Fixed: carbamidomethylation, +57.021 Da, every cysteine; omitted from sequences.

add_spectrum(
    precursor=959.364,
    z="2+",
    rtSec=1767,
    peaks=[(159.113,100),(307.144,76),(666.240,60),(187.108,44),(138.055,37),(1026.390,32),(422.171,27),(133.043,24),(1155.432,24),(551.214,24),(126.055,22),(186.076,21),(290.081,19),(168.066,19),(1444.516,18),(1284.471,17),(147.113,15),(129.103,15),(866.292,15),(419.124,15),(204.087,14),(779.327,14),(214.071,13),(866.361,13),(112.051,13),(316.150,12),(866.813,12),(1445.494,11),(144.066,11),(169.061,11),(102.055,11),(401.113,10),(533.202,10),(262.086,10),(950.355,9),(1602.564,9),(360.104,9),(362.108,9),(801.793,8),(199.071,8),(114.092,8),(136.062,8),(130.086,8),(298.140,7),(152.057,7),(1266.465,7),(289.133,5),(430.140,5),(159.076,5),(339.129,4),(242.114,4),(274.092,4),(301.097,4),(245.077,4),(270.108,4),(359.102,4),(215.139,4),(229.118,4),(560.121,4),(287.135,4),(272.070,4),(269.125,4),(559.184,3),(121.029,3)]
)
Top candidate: SVEGTCEECSIDEDCK (prob. 99%)
Modifications: only the fixed ones | Chemical formula: C72H116N20O35S3 | Calculated monoisotopic mass: 1916.7074 Da | Explained intensity: 70% | Bonds covered: 13 of 15 | Species: Homo sapiens | Observed mass: 1916.713 Da | Order taken from the database: S1-V2, G4-T5
Assigned peaks:
- 102.055: immonium E
- 129.103: y1-H2O
- 130.086: y1-NH3
- 133.043: immonium C(cam)
- 147.113: y1
- 159.076: GT internal
- 159.113: a2
- 187.108: b2
- 229.118: VE internal
- 245.077: DE internal
- 262.086: TC internal
- 272.070: CE-H2O internal
- 289.133: y2-H2O
- 290.081: CE internal
- 298.140: b3-H2O
- 307.144: y2
- 316.150: b3
- 360.104: DED internal
- 401.113: CEE-H2O internal
- 419.124: CEE internal
- 422.171: y3
- 533.202: y4-H2O
- 551.214: y4
- 666.240: y5
- 779.327: y6
- 801.793: y13²⁺
- 866.361: y7
- 950.355: p-H2O²⁺
- 1026.390: y8
- 1155.432: y9
- 1266.465: y10-H2O
- 1284.471: y10
- 1444.516: y11
- 1602.564: y13

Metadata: Species sampled: Homo sapiens. Sample conditions: material: urine; extract: strong anion exchange eluate, 0.8 M NaCl, chondroitinase ABC; method: Q Exactive, HCD. Fragmentation | HCD.